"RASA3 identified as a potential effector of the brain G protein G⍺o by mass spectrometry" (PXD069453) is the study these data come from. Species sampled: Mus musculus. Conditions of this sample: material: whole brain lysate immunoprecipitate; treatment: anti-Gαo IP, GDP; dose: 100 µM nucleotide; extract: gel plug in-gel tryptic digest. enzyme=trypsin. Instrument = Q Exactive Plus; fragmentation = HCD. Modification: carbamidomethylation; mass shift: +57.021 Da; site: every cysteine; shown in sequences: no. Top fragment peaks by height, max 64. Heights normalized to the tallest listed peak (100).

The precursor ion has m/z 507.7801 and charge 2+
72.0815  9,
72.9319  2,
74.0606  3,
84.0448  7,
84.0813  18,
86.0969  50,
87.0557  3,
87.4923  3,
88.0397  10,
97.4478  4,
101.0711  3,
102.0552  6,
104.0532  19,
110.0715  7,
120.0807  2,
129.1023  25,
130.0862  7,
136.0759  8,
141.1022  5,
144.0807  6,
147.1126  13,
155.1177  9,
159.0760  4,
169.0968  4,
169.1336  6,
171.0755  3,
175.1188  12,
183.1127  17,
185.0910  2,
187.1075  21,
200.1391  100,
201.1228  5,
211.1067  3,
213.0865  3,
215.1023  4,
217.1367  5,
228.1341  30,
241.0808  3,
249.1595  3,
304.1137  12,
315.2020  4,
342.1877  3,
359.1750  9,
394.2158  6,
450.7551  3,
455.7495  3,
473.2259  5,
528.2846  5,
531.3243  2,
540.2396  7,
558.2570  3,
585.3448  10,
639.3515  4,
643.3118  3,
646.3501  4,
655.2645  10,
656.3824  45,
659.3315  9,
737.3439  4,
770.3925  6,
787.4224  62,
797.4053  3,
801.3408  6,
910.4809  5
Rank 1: NLMANRPAK (confidence 0.99)
Modified residues: none | Error: +1.6 ppm | Explained intensity: 65% | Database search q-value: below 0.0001 | Species: Mus musculus | Order not fixed by the main ion series: N5-R6
Fragment annotation:
* 84.08 = imm. K-NH3
* 86.10 = imm. L/I
* 87.06 = a(1)
* 104.05 = imm. M
* 129.10 = y(1)-H2O
* 130.09 = y(1)-NH3
* 141.10 = int. PA-CO
* 147.11 = y(1)
* 169.10 = int. PA
* 200.14 = a(2)
* 201.12 = y(2)-NH3
* 211.11 = b(2)-NH3
* 228.13 = b(2)
* 315.20 = y(3)
* 342.19 = int. ANR
* 359.18 = b(3)
* 394.22 = y(7)^2+
* 450.76 = y(8)^2+
* 473.23 = int. MANR
* 585.34 = y(5)
* 639.35 = y(6)-NH3
* 656.38 = y(6)
* 770.39 = y(7)-NH3
* 787.42 = y(7)
* 797.41 = b(7)